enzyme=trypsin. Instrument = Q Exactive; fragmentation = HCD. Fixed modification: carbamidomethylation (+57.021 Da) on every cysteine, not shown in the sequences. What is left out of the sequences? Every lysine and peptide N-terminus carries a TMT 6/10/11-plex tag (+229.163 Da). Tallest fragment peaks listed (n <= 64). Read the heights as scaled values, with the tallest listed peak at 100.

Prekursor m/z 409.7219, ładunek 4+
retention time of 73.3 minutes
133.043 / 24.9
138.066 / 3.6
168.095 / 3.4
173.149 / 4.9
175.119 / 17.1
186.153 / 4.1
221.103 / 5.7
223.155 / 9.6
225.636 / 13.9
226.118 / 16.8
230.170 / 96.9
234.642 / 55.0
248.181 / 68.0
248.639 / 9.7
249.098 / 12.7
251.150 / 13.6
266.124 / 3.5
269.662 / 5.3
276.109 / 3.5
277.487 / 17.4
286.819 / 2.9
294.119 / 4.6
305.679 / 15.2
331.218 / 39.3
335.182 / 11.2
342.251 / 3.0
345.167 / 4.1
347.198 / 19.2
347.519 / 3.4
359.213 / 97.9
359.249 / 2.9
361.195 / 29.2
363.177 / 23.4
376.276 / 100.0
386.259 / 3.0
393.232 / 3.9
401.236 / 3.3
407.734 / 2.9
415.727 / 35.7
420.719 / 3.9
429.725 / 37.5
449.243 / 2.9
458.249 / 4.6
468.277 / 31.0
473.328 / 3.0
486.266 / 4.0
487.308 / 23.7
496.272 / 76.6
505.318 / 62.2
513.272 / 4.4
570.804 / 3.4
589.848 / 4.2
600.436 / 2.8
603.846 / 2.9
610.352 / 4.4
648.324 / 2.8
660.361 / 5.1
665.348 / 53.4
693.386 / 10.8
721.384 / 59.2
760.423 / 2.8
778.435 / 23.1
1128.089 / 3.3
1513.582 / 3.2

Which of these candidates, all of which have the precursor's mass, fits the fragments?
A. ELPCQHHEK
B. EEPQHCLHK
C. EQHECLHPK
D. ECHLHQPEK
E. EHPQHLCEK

(E)

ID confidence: secure
Fragment annotation: y1 +K at 376.276, y2 +E at 505.318, y3 +C at 665.348, y4 +L at 778.435, y5 2+ +H at 458.249, y7 2+ +PQ at 570.804, b1 +E at 359.213, b2 +H at 496.272, b2 2+ at 248.639, b4 +PQ at 721.384, b4 2+ at 361.195, b5 2+ +H at 429.725, b5 3+ at 286.819, b6 2+ +L at 486.266, y1-NH3 at 359.249, y2-H2O at 487.308, y3-NH3 at 648.324, y4-H2O at 760.423, y5-H2O 2+ at 449.243, y6-H2O 2+ at 513.272, b5-H2O 2+ at 420.719, a1 at 331.218, a2 at 468.277, a4 at 693.386, int(HL-CO) at 223.155, int(PQ) at 226.118, int(HL) at 251.150, int(QH) at 266.124, int(HPQ) at 363.177, Imm-C(cam) at 133.043, intact tag at 230.170